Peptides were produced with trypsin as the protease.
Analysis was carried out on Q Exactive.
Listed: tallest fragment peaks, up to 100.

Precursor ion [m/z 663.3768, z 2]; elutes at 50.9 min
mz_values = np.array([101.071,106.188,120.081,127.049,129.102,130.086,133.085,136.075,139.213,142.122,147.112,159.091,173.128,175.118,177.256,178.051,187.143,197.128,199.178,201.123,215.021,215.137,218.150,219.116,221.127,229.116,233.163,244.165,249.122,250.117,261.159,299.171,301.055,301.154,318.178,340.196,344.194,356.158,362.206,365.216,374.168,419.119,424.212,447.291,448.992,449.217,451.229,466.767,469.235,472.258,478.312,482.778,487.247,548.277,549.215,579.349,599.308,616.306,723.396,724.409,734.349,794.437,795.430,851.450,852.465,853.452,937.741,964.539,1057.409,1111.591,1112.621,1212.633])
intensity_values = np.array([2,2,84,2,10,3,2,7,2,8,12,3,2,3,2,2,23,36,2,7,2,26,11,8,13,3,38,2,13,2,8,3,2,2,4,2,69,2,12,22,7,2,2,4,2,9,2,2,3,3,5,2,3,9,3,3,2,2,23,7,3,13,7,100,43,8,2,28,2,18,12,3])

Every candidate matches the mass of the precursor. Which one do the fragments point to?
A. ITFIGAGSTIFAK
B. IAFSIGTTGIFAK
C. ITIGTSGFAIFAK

Pick A, ITFIGAGSTIFAK. How many b and y ions match? 12 for A, 5 for B and 5 for C.

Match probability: 0.99
Fragment annotation:
imm(F): 120.081
y1-H2O: 129.102
y1-NH3: 130.086
y1: 147.112
a2: 187.143
b2-H2O: 197.128
y2-NH3: 201.123
b2: 215.137
y2: 218.150
internal TF-CO: 221.127
internal FI-CO: 233.163
internal TF: 249.122
internal FI: 261.159
internal IGAG: 299.171
internal FIG: 318.178
b3-H2O: 344.194
b3: 362.206
y3: 365.216
y4: 478.312
y10 2+: 482.778
y5: 579.349
y7: 723.396
y8: 794.437
y9: 851.450
y10: 964.539